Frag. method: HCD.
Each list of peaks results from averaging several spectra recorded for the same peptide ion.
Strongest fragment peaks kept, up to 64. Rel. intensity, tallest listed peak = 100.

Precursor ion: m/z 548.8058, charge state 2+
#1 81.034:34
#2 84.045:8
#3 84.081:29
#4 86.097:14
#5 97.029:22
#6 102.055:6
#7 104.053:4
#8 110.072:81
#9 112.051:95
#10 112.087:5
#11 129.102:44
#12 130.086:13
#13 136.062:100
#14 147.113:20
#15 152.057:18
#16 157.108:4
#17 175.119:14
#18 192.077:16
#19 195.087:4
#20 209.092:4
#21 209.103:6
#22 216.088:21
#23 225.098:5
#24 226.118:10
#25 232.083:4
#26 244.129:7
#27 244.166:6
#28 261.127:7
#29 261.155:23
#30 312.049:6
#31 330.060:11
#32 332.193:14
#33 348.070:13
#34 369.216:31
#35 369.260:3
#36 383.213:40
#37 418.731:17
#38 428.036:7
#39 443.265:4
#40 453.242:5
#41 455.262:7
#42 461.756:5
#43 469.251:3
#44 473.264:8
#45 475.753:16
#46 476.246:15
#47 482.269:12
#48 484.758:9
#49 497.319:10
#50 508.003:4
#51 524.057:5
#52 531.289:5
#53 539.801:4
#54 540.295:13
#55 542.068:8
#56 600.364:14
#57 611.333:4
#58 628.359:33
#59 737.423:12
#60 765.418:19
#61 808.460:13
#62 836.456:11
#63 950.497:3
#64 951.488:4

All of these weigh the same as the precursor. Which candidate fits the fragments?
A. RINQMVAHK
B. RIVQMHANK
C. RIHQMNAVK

RIVQMHANK, candidate B. Matched b and y fragment ions: 3 for A, 13 for B and 3 for C.

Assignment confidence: secure, 99%
Peaks accounted for: Imm-Q-NH3 at 84.05, Imm-K-NH3 at 84.08, Imm-L/I at 86.10, Imm-M at 104.05, Imm-H at 110.07, Imm-R-NH3 at 112.09, y1-H2O at 129.10, y1-NH3 at 130.09, y1 at 147.11, y2-NH3 at 244.13, y2 at 261.16, y3 at 332.19, b3 at 369.26, b6^2 at 383.21, b7^2 at 418.73, y4 at 469.25, b8^2 at 475.75, b8^2 M+1 at 476.25, b4 at 497.32, precursor-H2O^2 at 539.80, precursor-NH3^2 at 540.30, a5 at 600.36, b5-NH3 at 611.33, b5 at 628.36, a6 at 737.42, b6 at 765.42, a7 at 808.46, b7 at 836.46, b8 at 950.50, b8 M+1 at 951.49